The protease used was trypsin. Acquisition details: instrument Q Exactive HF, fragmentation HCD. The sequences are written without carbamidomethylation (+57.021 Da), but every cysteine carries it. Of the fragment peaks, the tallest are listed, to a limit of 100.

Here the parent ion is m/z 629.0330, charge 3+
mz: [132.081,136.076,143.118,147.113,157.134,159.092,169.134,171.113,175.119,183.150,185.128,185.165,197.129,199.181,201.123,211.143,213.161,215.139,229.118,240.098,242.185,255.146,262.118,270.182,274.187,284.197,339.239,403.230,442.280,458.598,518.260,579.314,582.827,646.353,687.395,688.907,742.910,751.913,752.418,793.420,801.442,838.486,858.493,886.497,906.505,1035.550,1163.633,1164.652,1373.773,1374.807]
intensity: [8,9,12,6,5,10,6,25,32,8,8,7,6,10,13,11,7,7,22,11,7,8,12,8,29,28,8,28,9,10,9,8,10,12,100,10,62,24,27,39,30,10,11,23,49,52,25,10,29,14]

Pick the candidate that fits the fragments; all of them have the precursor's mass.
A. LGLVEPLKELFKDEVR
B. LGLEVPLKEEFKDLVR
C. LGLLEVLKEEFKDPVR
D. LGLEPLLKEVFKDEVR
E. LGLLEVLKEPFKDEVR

Best fit: A

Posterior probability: 0.99
Fragment assignments: 687.40 [y11++], 742.91 [y12-H2O++], 1035.55 [y8], 906.51 [y7], 793.42 [y6], 175.12 [y1], 801.44 [y13++], 274.19 [y2], 1373.77 [y11], 284.20 [b3], 403.23 [y3], 752.42 [y12++ 13C], 1163.63 [y9], 171.11 [b2], 751.91 [y12++], 886.50 [y15++], 229.12 [int VE], 201.12 [int VE-CO], 646.35 [y5], 143.12 [a2], 211.14 [int PL], 518.26 [y4], 339.24 [int PLK], 270.18 [int GLV], 183.15 [int PL-CO], 213.16 [int LV], 242.19 [int LK], 185.17 [int LV-CO]